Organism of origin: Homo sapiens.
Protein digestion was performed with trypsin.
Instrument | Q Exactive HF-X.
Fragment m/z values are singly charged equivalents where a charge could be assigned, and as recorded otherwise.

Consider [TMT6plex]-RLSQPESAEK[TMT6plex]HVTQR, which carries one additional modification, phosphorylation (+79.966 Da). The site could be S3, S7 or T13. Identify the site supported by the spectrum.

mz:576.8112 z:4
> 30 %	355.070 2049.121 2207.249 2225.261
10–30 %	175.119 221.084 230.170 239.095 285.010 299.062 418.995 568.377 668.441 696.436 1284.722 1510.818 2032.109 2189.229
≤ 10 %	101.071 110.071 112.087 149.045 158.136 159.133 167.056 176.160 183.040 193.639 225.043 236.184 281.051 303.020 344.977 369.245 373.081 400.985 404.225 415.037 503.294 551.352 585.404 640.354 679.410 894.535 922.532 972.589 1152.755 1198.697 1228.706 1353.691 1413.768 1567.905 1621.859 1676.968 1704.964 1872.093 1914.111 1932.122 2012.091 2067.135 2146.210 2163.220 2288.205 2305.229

The residue carrying it is S3: [TMT6plex]-RLS[Phospho]QPESAEK[TMT6plex]HVTQR. S3 accounts for y9+ at 1284.722, y10+ at 1413.768 and y11+ at 1510.818, which S7 cannot do. What is seen for y5+ at 640.354, y9+ at 1284.722 and y11+ at 1510.818 fits S3 and does not fit T13.

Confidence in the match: 0.99
Interpreted peaks: Imm-Q = 101.071 | Imm-H = 110.071 | Imm-R-NH3 = 112.087 | y1+ = 175.119 | b1++ = 193.639 | cleaved tag = 230.170 | y3+ = 404.225 | y4+ = 503.294 | b3-H3PO4+ = 568.377 | y5+ = 640.354 | b4-H3PO4+ = 696.436 | b6-H3PO4+ = 922.532 | y9+ = 1284.722 | y10+ = 1413.768 | y11+ = 1510.818 | y12-NH3+ = 1621.859